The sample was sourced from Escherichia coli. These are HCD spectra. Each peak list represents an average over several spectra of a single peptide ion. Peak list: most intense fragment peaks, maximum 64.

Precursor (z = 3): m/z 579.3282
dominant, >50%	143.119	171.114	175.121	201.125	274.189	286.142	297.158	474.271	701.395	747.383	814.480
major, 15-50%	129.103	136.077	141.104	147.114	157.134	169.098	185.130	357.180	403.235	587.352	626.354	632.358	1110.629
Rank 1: VADIAGVPAQINIAEVR (high, 99%)
Modified residues: none
Intensity explained: 81%
From protein: Small ribosomal subunit protein uS3 (rpsC, P0A7V3)
Location: 91-107
Taxon: Escherichia coli
Order not shown by the fragments: V1-A2, I4-V7, P8-Q10
Matched peaks:
  175.121 y1
  274.189 y2
  403.235 y3
  474.271 y4
  587.352 y5
  701.395 y6
  814.480 y7
  1110.629 y10
  171.114 b2
  286.142 b3
  626.354 b7
  143.119 a2
  141.104 PA-CO internal
  157.134 IA-CO internal
  169.098 PA internal
  185.130 IA internal
  297.158 PAQ internal
  357.180 DIAG internal